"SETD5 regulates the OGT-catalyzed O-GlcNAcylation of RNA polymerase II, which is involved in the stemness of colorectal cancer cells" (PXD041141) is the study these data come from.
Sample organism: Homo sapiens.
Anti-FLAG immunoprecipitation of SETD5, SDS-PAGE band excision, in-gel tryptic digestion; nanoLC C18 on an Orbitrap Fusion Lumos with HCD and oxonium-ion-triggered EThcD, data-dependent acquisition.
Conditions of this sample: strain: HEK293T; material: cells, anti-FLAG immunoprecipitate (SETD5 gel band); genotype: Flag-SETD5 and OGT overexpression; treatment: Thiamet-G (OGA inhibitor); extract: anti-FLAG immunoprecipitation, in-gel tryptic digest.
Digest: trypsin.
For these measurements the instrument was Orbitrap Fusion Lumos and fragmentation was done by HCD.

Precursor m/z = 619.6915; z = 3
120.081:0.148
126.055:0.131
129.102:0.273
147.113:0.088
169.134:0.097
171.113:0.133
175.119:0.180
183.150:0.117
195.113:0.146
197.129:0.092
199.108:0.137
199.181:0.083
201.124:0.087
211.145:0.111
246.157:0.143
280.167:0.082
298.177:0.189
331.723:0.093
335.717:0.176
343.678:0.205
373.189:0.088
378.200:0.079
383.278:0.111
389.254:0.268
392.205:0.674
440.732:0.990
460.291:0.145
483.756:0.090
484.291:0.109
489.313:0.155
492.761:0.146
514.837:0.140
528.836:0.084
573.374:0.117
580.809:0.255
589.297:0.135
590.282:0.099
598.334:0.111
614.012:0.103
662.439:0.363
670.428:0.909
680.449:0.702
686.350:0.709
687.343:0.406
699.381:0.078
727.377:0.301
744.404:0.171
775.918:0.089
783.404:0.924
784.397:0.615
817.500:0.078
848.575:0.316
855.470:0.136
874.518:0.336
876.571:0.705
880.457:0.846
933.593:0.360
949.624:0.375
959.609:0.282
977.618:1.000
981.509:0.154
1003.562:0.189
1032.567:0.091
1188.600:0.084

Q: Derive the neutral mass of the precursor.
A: The neutral mass is 1856.053 Da, from (m/z − 1.00728) × 3.

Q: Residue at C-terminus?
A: K, that is, lysine.

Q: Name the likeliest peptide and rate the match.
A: LLRPLSPVTPPPPNSGSK
Estimated confidence: 99%
Close rivals: none found

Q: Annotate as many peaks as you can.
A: 129.102 = y_1-H2O, 147.113 = y_1, 169.134 = int PV-CO, 171.113 = int TP-CO, 183.150 = int PL-CO, 195.113 = int PP, 197.129 = int PV, 199.108 = int TP, 199.181 = a_2, 201.124 = int LS, 211.145 = int PL, 280.167 = int PLS-H2O, 298.177 = int PLS, 331.723 = b_6-H2O 2+, 343.678 = y_7 2+, 378.200 = y_4, 383.278 = b_3, 389.254 = b_7 2+, 392.205 = y_8 2+, 440.732 = y_9 2+, 489.313 = b_9 2+, 528.836 = b_10-H2O 2+, 580.809 = y_12-NH3 2+, 589.297 = y_6, 662.439 = b_6-H2O, 680.449 = b_6, 686.350 = y_7, 783.404 = y_8, 848.575 = a_8, 876.571 = b_8, 880.457 = y_9, 949.624 = a_9, 959.609 = b_9-H2O, 977.618 = b_9, 981.509 = y_10